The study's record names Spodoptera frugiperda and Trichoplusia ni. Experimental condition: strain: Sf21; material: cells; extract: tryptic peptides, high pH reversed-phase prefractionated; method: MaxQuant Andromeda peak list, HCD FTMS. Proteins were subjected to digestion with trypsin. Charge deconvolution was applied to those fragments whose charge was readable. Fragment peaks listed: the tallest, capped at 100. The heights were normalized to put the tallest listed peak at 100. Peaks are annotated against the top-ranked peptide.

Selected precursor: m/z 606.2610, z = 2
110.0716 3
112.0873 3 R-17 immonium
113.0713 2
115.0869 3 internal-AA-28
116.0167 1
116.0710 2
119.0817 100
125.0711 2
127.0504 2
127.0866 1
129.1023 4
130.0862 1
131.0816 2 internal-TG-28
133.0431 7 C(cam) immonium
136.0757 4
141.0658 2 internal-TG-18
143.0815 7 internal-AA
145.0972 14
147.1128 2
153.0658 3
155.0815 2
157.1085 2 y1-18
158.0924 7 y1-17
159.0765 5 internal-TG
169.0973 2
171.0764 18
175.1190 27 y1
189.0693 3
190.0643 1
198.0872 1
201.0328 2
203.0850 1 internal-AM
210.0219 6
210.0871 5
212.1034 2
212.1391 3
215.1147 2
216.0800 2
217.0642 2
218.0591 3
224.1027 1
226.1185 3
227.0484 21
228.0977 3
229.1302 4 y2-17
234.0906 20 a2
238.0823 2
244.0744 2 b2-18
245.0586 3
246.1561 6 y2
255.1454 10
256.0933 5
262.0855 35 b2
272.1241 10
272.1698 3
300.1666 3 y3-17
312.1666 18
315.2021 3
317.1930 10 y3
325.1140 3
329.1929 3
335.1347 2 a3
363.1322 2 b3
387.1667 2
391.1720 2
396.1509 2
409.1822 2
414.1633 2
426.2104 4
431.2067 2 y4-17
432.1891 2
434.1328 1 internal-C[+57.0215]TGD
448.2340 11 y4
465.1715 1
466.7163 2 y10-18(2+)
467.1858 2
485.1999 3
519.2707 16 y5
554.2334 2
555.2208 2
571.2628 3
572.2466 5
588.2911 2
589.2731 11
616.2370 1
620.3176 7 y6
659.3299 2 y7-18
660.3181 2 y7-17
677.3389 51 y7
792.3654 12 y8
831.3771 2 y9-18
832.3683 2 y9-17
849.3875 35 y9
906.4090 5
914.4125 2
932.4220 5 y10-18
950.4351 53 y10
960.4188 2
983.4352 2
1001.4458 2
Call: TC[+57.0215]TGDGTAMAAR
How sure: very strong, 99%
Also possible: nothing close
Modifications: carbamidomethylation on C2; Calculated monoisotopic mass: 1210.5071 Da; Precursor mass error: +0.3 ppm; Share of listed intensity explained: 51%; Backbone bonds with an ion: 10 of 11; Precursor neutral mass: 1210.507 Da; Specificity: one end was not made by the enzyme; Residues the ladder does not order: T1-C2